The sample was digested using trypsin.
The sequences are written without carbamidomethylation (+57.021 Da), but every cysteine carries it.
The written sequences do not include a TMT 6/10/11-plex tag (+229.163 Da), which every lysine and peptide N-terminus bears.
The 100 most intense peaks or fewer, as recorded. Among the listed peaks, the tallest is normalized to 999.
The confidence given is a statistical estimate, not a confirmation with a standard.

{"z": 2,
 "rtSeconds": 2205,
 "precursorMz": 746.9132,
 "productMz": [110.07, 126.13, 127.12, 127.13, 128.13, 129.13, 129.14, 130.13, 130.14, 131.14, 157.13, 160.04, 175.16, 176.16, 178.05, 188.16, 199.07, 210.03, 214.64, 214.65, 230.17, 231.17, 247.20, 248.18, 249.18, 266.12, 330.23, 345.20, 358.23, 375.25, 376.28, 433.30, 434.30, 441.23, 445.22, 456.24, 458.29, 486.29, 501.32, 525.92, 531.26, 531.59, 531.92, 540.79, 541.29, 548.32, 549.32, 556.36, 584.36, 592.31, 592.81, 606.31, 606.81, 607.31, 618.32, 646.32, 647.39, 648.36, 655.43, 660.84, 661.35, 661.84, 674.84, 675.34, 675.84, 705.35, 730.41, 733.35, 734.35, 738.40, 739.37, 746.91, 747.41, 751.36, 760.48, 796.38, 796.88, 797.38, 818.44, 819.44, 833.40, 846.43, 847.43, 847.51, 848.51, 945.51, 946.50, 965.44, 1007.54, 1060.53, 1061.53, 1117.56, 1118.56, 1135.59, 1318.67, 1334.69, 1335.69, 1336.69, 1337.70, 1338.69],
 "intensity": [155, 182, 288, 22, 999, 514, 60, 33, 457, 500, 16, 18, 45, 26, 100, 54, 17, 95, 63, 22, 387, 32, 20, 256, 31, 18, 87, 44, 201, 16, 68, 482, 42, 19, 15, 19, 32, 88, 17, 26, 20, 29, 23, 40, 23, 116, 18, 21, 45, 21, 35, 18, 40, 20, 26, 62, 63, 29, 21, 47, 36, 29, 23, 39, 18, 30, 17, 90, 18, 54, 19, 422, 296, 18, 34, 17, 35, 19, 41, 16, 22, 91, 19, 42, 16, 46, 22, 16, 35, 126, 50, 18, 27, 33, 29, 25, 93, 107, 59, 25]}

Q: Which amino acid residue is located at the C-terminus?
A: The residue is lysine (K).

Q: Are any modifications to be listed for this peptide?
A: Nope.

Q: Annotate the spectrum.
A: [(376.28, "y1 +K"), (433.30, "y2 +G"), (548.32, "y3 +D"), (647.39, "y4 +V"), (760.48, "y5 +L"), (847.51, "y6 +S"), (1007.54, "y7 +C"), (1135.59, "y8 +Q"), (358.23, "b1 +Q"), (486.29, "b2 +Q"), (646.32, "b3 +C"), (733.35, "b4 +S"), (846.43, "b5 +L"), (945.51, "b6 +V"), (1060.53, "b7 +D"), (1117.56, "b8 +G"), (1118.56, "y8-NH3"), (330.23, "a1"), (458.29, "a2"), (618.32, "a3"), (705.35, "a4"), (818.44, "a5"), (738.40, "prec-NH3(2+)"), (746.91, "prec(2+)"), (230.17, "tag ion"), (126.13, "reporter"), (127.12, "reporter"), (127.13, "reporter"), (128.13, "reporter"), (129.13, "reporter"), (129.14, "reporter"), (130.13, "reporter"), (130.14, "reporter"), (131.14, "reporter"), (231.17, "tag ion 13C"), (434.30, "y2 13C"), (549.32, "y3 13C"), (734.35, "b4 13C"), (747.41, "prec(2+) 13C"), (819.44, "a5 13C"), (848.51, "y6 13C"), (946.50, "b6 13C"), (1061.53, "b7 13C")]

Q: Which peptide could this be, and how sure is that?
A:
- QQCSLVDGK - 99%

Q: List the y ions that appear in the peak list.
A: y1, y2, y3, y4, y5, y6, y7 and y8.

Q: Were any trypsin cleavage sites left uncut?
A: Count: 0.

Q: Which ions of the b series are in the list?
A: b1, b2, b3, b4, b5, b6, b7 and b8.